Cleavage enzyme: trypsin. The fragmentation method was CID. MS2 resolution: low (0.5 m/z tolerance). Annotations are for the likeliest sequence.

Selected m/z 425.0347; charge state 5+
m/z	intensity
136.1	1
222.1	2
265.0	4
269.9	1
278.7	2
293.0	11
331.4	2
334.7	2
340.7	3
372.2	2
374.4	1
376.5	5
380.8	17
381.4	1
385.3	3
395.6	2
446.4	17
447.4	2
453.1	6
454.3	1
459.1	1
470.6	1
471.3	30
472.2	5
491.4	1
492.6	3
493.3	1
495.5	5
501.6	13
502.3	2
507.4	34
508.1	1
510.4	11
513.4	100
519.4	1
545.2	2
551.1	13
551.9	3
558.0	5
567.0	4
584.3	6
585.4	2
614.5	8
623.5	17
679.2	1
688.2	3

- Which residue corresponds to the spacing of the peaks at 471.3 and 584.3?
  The interval measures 113.0 and matches leucine or isoleucine (L/I), residue mass 113.1.

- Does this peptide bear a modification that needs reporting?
  No, none to report.

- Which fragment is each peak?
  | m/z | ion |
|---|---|
| 293.0 | b5²⁺ |
| 372.2 | b3 |
| 446.4 | y7²⁺ |
| 471.3 | b4 |
| 472.2 | b4+i |
| 495.5 | b8²⁺ |
| 501.6 | y8-H2O²⁺ |
| 507.4 | y12-H2O³⁺ |
| 510.4 | y8²⁺ |
| 513.4 | y12³⁺ |
| 551.1 | y13³⁺ |
| 567.0 | y9²⁺ |
| 584.3 | b5 |
| 585.4 | b5+i |
| 623.5 | y10²⁺ |
| 688.2 | y11²⁺ |

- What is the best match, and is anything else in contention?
  KQDVIYELIQTELHHVR
Confidence in the match: 0.99

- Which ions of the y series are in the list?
  y7, y8, y9, y10, y11, y12 and y13.

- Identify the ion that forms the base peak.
  mz=513.4; ion=y12³⁺; description=the last 12 residues (YELIQTELHHVR), charge 3+

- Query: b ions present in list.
  b3, b4, b5 and b8.